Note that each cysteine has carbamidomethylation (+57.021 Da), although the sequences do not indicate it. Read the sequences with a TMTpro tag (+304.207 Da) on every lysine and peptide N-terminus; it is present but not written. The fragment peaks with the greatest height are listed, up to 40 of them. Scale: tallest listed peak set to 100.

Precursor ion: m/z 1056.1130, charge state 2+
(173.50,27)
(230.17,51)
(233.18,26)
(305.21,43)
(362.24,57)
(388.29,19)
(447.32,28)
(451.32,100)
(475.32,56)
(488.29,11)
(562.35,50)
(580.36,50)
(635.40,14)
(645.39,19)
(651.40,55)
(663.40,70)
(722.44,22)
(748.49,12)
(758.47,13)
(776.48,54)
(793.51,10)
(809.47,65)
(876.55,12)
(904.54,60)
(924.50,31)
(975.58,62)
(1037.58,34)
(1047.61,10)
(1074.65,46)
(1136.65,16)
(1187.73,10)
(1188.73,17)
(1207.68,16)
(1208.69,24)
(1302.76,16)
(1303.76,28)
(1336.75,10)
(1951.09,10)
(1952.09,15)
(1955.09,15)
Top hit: GLSTLQAVLDSAAEK
Estimated probability: 99%
PTMs: only the fixed ones; Intensity explained: 80%; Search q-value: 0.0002; From protein: Glutamate receptor 2 (Gria2, P19491); Observed mass: 2110.211 Da
Peaks accounted for: 305.21 is whole tag; 362.24 is b1; 447.32 is a2; 451.32 is y1; 475.32 is b2; 562.35 is b3; 580.36 is y2; 635.40 is a4; 645.39 is b4-H2O; 651.40 is y3; 663.40 is b4; 722.44 is y4; 748.49 is a5; 758.47 is b5-H2O; 776.48 is b5; 809.47 is y5; 876.55 is a6; 904.54 is b6; 924.50 is y6; 975.58 is b7; 1037.58 is y7; 1047.61 is prec-NH3++; 1074.65 is b8; 1136.65 is y8; 1187.73 is b9; 1207.68 is y9; 1302.76 is b10

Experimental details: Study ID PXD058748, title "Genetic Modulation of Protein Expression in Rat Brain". The sample is from Rattus norvegicus. Experimental condition: material: whole brain. The peptides come from proteins digested with trypsin. Run on Orbitrap Fusion, fragmented with HCD.